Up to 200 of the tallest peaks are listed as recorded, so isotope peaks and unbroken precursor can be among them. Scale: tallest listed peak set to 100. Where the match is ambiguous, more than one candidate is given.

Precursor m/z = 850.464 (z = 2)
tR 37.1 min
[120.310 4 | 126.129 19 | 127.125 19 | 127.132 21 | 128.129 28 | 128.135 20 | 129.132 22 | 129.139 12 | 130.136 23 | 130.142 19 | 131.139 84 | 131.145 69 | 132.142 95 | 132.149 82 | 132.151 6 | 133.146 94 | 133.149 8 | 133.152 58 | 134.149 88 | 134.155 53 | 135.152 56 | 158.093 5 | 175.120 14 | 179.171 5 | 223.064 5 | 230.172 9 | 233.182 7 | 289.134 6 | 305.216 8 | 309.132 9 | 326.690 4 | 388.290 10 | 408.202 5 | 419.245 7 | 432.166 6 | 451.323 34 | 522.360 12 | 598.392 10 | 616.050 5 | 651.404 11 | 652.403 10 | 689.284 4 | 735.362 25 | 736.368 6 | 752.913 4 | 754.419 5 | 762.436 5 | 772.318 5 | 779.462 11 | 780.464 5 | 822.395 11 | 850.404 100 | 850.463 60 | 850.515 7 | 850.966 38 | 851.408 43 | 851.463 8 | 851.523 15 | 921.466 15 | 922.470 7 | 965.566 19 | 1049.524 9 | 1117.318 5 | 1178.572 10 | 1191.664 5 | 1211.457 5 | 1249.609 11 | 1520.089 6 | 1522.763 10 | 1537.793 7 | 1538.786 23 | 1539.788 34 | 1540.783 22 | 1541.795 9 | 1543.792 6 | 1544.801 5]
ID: [TMTpro]-GNSGDSVQEAK[TMTpro]
Estimated probability: 99%
Other candidates: nothing close
Modifications: a TMTpro tag on the N-terminus and a TMTpro tag on K11 | Chemical formula: C58[13C]14H120N16[15N]4O26 | Calculated mass: 1698.9034 Da | Explained intensity: 73% | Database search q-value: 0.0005 | Protein: Msx2-interacting protein (Spen, Q62504) | Position in protein: 2308-2318 | Species: Mus musculus | Residues the ladder does not order: G1-D5
What each peak is: 126.129 (reporter), 127.125 (reporter), 127.132 (reporter), 128.129 (reporter), 128.135 (reporter), 129.132 (reporter), 129.139 (reporter), 130.136 (reporter), 130.142 (reporter), 131.139 (reporter), 131.145 (reporter), 132.142 (reporter), 132.149 (reporter), 132.151 (reporter), 133.146 (reporter), 133.149 (reporter), 133.152 (reporter), 134.149 (reporter), 134.155 (reporter), 135.152 (reporter), 305.216 (intact tag), 451.323 (y1), 522.360 (y2), 651.404 (y3), 735.362 (b5), 736.368 (b5 isotope), 762.436 (y4-NH3), 779.462 (y4), 780.464 (y4 isotope), 822.395 (b6), 850.463 (precursor++), 850.966 (precursor++ isotope), 851.463 (precursor++ 2nd isotope), 921.466 (b7), 922.470 (b7 isotope), 965.566 (y6), 1049.524 (b8), 1178.572 (b9), 1249.609 (b10)

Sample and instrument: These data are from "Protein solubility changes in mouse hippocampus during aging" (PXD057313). The sample derives from Mus musculus. Sample details: run type: fraction series; material: hippocampus; fraction: 27. Protease for the digest: trypsin. The fragmentation method was HCD, and the measurements were made on Orbitrap Exploris 480.